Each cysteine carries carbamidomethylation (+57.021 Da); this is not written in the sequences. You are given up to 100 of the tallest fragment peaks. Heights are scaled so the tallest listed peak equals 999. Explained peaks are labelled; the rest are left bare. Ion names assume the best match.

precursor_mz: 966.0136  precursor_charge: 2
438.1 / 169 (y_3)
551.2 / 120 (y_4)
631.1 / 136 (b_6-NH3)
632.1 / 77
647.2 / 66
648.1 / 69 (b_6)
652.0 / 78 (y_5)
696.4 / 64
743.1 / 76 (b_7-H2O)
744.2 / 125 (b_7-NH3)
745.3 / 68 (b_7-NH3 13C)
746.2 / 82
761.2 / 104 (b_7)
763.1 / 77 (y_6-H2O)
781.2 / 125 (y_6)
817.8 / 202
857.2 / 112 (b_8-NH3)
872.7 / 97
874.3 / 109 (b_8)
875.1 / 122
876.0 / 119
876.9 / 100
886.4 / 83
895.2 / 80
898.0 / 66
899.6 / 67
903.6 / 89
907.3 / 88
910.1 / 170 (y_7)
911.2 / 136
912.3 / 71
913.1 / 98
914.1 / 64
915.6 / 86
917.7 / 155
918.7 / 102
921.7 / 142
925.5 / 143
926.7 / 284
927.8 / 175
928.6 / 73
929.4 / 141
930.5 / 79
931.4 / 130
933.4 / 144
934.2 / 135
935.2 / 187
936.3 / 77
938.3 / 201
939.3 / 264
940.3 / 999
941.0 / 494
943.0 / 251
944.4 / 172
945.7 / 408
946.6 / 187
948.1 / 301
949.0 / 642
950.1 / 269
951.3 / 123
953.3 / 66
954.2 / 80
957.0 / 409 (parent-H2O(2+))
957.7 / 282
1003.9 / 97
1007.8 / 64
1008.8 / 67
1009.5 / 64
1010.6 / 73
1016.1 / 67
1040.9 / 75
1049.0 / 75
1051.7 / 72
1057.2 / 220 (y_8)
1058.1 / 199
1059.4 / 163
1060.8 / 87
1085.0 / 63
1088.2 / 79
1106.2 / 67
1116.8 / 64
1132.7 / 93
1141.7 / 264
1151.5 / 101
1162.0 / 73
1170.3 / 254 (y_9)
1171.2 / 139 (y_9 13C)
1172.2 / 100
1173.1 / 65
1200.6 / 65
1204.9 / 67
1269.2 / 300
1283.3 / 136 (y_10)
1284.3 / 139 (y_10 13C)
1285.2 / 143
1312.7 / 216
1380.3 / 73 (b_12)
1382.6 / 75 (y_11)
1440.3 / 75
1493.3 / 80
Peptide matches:
* QYLSGVILFEETLYQK	0.99
Chemical formula: C91H139N19O27; Precursor mass error: +2.0 ppm; Cleavages seen: 9 of 15; Precursor neutral mass: 1930.013 Da; Cleavage: one end was not made by the enzyme

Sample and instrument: The proteins underwent trypsin digestion. Fragmentation was done with CID. Fragments were measured at unit resolution, so match them within 0.5 m/z.